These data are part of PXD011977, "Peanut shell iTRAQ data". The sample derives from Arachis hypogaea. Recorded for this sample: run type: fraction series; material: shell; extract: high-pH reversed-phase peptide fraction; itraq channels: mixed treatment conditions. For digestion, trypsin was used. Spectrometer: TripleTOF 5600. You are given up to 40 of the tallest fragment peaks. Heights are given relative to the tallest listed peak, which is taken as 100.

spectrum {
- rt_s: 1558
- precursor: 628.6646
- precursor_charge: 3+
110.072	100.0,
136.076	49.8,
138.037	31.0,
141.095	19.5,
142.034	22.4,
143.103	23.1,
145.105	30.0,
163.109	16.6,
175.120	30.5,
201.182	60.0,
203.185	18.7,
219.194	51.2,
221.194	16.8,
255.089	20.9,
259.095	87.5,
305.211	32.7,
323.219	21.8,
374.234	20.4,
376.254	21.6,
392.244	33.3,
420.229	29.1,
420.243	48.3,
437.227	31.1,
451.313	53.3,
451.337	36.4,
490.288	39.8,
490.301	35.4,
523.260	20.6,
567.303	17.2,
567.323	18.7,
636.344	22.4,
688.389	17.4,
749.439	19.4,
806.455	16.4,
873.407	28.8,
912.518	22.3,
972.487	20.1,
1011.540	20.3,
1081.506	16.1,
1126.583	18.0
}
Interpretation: (+304.21)-ANHMDVYLISGGFR (0.99)
Share of listed intensity explained: 33%
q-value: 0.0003
Measured neutral mass: 1882.972 Da
Residues the ladder does not order: H3-M4, S10-F13
Peaks accounted for:
110.072 → imm(H)
136.076 → imm(Y)
490.288 → b2
305.211 → intact tag
175.120 → y1
873.407 → b5
636.344 → y6
376.254 → b1
523.260 → y5
972.487 → b6
749.439 → y7
1126.583 → y10